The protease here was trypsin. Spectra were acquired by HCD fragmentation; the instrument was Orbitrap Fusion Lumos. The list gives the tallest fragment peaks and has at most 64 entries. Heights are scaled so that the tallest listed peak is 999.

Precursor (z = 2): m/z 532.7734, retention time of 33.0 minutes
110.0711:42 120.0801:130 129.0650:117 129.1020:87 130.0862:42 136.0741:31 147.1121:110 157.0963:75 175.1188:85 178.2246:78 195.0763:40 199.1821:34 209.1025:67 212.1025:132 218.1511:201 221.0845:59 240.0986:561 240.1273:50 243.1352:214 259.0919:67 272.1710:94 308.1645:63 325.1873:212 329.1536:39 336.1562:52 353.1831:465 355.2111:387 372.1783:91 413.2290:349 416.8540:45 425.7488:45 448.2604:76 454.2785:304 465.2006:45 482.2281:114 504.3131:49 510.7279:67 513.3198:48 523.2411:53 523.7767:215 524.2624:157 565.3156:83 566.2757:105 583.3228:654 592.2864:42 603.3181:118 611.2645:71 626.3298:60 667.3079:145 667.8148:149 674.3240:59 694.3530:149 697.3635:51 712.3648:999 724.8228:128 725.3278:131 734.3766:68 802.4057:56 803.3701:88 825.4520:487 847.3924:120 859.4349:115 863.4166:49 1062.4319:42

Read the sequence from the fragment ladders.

The uncharged mass of the precursor at m/z 532.7734 (2+) is 1063.532 Da.

The y ions, taken from the C-terminus, build up from water plus a proton (19.018):
y1 147.1121: +128.0943 = K
y2 218.1511: +71.0390 = A
y3 355.2111: +137.0600 = H
y4 454.2785: +99.0674 = V
y5 583.3228: +129.0443 = E
y6 712.3648: +129.0420 = E
y7 825.4520: +113.0872 = L/I
Between the last y ion and the whole peptide (MH+): 239.09 = a gap of unknown composition

The b series is read from the N-terminus and starts from a proton (1.007):
b ion 240.0986: +239.0913 = a gap of unknown composition
b ion 353.1831: +113.0845 = L/I
b ion 482.2281: +129.0450 = E
b ion 611.2645: +129.0364 = E
b ion 847.3924: +236.1279 = possibly H + V
Spacing between the final b ion and MH+ minus water: 199.14 = possibly A + K

Combined: <gap 239.0913>LEEVHAK. These steps give only the mass of each gap. L is written for L/I.

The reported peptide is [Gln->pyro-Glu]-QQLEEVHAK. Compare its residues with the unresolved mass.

[Gln->pyro-Glu]-QQ weighs 239.091, for the gap of 239.0913.
The whole peptide comes to 1063.530 Da, against 1063.532 measured.

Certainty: 0.99
Fragment assignments:
712.36  y6
583.32  y5
240.10  b2
825.45  y7
353.18  b3
355.21  y3
413.23  y7^2
454.28  y4
243.14  int. LE
325.19  a3
218.15  y2
524.26  parent-NH3^2
694.35  y6-H2O
212.10  a2
847.39  b7
482.23  b4
147.11  y1
372.18  int. LEE
129.10  y1-H2O
565.32  y5-H2O
611.26  b5
259.09  int. EE
209.10  int. HA
336.16  b3-NH3
465.20  b4-NH3
110.07  immonium H
130.09  y1-NH3